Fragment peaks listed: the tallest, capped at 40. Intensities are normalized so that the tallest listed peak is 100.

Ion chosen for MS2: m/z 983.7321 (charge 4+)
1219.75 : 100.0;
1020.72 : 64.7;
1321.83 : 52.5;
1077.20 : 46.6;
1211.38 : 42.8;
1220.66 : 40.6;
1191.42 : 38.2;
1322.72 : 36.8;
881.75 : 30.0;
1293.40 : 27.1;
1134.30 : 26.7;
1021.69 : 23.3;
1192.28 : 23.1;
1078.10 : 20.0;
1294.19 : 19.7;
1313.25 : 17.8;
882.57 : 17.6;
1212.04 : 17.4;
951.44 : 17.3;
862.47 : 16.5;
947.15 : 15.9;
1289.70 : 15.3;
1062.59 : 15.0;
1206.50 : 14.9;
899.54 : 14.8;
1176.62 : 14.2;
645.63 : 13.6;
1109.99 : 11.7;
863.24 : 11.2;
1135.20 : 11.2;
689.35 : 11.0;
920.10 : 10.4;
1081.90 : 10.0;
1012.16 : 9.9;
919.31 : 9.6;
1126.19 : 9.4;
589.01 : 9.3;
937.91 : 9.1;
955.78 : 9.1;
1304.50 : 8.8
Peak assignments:
m/z 1020.72: y17(2+)
m/z 1077.20: y18(2+)
m/z 1134.30: y19(2+)
m/z 1191.42: y20(2+)
m/z 1219.75: y21(2+)
m/z 1293.40: y22(2+)
m/z 1321.83: y23(2+)
m/z 919.31: y24(3+)
m/z 1081.90: y28(3+)
m/z 1211.38: y32(3+)
m/z 689.35: b7
m/z 899.54: b9
m/z 1062.59: b10
m/z 1176.62: b11
m/z 589.01: b11(2+)
m/z 1289.70: b12
m/z 645.63: b12(2+)
Assignment: N[Deamidated]AIGGKFPLYNLGFGNNLNYNFLENMALENHGFAR as its M+1 isotope (possible, 50%); N[Deamidated]AIGGKFPLYNLGFGN[Deamidated]NLNYNFLENMALENHGFAR (unlikely, 10%); N[Deamidated]AIGGKFPLYNLGFGNN[Deamidated]LNYNFLENMALENHGFAR (unlikely, 10%)
Measured neutral mass: 3930.899 Da (M+1 peak)

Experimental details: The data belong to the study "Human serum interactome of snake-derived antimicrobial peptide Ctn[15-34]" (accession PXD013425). The sample was prepared from Homo sapiens. The protein sample was treated with trypsin for digestion. Spectra from LTQ Orbitrap Velos, fragmentation method CID. Fragment tolerance: 0.5 m/z.